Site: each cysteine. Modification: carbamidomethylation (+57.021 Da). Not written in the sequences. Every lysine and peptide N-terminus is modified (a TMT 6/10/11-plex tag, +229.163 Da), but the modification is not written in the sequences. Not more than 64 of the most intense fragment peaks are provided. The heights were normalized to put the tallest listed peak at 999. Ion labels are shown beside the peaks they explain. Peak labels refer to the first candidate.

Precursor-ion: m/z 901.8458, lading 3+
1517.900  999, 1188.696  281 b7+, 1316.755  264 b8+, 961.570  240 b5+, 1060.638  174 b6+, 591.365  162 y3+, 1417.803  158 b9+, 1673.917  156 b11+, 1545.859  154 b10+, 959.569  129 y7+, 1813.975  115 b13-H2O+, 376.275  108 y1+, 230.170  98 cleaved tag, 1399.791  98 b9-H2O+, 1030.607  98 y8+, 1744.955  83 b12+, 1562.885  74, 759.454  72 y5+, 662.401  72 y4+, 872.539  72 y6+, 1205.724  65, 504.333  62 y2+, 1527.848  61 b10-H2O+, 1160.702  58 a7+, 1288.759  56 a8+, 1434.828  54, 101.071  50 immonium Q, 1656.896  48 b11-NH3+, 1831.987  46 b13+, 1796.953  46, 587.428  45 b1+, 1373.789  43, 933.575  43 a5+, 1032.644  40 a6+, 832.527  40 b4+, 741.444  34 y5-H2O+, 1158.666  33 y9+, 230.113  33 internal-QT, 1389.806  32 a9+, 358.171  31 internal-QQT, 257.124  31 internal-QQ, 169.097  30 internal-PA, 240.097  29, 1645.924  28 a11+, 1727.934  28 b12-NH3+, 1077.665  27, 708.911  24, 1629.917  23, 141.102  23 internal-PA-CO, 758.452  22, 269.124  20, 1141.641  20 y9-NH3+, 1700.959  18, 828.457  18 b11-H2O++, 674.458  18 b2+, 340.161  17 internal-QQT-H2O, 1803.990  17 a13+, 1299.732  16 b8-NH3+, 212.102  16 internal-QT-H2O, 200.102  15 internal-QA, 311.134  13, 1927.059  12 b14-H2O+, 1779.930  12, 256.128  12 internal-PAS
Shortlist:
1. KSSAEVQQTQQASIPASQK | secure, 99%
Mods: only the fixed ones
Formula: C107[13C]12H202N29[15N]3O38
Calculated monoisotopic mass: 2702.5171 Da
Matched intensity: 71%
Bonds covered: 17 of 18
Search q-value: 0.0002
Observed mass: 2702.516 Da
Order not shown by the fragments: S3-A4

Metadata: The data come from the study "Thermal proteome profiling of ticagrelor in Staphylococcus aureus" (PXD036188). The sample comes from Staphylococcus aureus. The sample: tmt mix: ticagrelor doses and temperatures (2D thermal proteome profiling). The digest was prepared with trypsin. Instrument used: Q Exactive.